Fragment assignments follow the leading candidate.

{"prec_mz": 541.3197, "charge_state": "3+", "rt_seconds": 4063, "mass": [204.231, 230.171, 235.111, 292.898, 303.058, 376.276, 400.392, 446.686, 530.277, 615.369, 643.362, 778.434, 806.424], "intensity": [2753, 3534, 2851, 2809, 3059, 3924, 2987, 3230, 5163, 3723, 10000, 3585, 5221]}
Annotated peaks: 376.276 [y1], 530.277 [b3], 643.362 [b4], 806.424 [b5], 615.369 [a4], 778.434 [a5], 230.171 [cleaved tag]
ID: [+229.1629]-ENGLYLIDVK[+229.1629]
Assignment confidence: 0.90
Alternative assignments: none found
Calculated monoisotopic mass: 1620.9493 Da | Precursor mass error: -7.4 ppm | Protein: Filamin-A isoform X1 (flna, A0A8M3AYA1) | Protein's organism: Danio rerio | Neutral mass: 1620.937 Da | Order not shown by the fragments: E1-G3, L6-V9

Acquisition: Source organism: Danio rerio. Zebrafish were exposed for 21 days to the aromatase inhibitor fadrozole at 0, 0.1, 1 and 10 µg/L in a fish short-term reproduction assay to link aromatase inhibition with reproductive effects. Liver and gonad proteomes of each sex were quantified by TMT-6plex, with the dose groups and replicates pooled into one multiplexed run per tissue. The sample: material: testis; time: 21 days exposure. enzyme=trypsin. The data come from Q Exactive.